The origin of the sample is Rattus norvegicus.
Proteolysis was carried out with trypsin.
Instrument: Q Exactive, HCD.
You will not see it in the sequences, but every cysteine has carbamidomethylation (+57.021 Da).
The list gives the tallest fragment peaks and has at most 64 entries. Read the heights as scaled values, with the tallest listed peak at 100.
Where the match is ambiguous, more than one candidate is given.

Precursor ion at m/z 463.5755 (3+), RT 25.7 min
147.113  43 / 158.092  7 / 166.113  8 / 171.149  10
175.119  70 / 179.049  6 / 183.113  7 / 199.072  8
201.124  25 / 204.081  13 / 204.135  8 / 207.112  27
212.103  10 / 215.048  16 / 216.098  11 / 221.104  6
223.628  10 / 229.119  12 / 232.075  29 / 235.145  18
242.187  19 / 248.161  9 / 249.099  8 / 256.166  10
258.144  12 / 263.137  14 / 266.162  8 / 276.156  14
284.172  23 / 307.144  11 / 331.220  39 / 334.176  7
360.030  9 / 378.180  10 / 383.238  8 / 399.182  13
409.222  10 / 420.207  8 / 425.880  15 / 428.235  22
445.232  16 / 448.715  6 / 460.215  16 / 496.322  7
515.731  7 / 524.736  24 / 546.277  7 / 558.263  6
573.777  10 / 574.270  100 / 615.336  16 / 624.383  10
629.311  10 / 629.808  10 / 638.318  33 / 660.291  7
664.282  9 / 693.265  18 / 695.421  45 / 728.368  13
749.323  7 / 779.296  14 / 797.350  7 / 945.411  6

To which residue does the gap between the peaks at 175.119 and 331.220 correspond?
A difference of 156.101 is observed; it matches arginine (R), residue mass 156.101.

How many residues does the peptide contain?
Peptide length = 11 residues.

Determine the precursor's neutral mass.
The m/z less the proton mass (1.00728), all multiplied by 3, is 1387.705 Da.

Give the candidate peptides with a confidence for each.
IKVENTEEN[+0.9840]RR (almost certain)

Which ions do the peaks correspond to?
158.092 is y1-NH3, 166.113 is y2^2+, 175.119 is y1, 223.628 is y3^2+, 242.187 is b2, 331.220 is y2, 425.880 is y10^3+, 428.235 is y3-H2O, 460.215 is y7^2+, 515.731 is y8-H2O^2+, 524.736 is y8^2+, 558.263 is y4-NH3, 574.270 is y9^2+, 629.311 is y10-H2O^2+, 629.808 is y10-NH3^2+, 638.318 is y10^2+